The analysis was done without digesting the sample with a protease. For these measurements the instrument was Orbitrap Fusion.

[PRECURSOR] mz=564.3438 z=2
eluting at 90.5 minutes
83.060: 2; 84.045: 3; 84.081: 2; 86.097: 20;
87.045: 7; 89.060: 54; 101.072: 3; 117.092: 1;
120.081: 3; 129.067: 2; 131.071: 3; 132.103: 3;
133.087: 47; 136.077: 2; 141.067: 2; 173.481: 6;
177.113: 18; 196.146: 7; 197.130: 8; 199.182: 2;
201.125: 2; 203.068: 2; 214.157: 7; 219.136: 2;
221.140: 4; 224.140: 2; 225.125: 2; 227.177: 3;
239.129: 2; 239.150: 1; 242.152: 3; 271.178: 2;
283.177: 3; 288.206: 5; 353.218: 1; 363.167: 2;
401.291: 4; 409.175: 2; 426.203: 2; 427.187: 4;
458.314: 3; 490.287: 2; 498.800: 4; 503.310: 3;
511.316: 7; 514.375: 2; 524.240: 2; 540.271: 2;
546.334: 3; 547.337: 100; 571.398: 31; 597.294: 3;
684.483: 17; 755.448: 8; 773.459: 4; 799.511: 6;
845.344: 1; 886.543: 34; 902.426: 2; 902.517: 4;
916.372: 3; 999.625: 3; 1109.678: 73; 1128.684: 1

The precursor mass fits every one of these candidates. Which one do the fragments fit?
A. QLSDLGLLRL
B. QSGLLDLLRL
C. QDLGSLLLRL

The answer is A, QLSDLGLLRL.

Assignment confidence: confident
Fragment ions:
84.05 → imm. Q-NH3
86.10 → imm. L/I
101.07 → a1
132.10 → y1
214.16 → a2
224.14 → b2-H2O
225.13 → b2-NH3
242.15 → b2
271.18 → y2-NH3
288.21 → y2
401.29 → y3
426.20 → b4-H2O
427.19 → b4-NH3
490.29 → b9-NH3++
498.80 → b9++
514.38 → y4
540.27 → b5-NH3
571.40 → y5
597.29 → b6-NH3
684.48 → y6
799.51 → y7
886.54 → y8
999.63 → y9